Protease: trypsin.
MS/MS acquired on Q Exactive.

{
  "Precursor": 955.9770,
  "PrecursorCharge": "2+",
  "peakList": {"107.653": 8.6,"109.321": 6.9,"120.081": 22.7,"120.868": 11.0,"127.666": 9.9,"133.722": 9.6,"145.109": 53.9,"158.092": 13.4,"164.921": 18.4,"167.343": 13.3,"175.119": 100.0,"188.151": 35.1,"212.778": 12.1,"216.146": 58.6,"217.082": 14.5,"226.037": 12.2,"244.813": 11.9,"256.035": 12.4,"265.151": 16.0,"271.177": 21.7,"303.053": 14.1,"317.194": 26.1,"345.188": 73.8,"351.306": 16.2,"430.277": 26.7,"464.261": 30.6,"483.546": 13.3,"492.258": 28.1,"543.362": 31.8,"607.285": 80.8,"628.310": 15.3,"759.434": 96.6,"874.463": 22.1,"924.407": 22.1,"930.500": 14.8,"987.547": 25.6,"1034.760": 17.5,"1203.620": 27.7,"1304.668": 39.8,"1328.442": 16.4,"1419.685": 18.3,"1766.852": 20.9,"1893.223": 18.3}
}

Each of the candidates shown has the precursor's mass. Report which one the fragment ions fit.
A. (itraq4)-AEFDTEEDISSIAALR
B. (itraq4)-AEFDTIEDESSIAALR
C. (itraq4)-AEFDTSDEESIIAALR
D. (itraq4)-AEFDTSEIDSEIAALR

Answer: D

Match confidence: confident, 99%
Identified fragments:
- 175.119: y(1)
- 759.434: y(7)
- 607.285: b(4)
- 345.188: b(2)
- 216.146: b(1)
- 145.109: cleaved tag
- 1304.668: y(12)
- 188.151: a(1)
- 543.362: y(5)
- 464.261: a(3)
- 492.258: b(3)
- 1203.620: y(11)
- 430.277: y(4)
- 317.194: a(2)
- 987.547: y(9)
- 120.081: immonium F
- 874.463: y(8)
- 924.407: b(7)
- 271.177: y(2)-NH3
- 1419.685: y(13)
- 217.082: int. DT
- 158.092: y(1)-NH3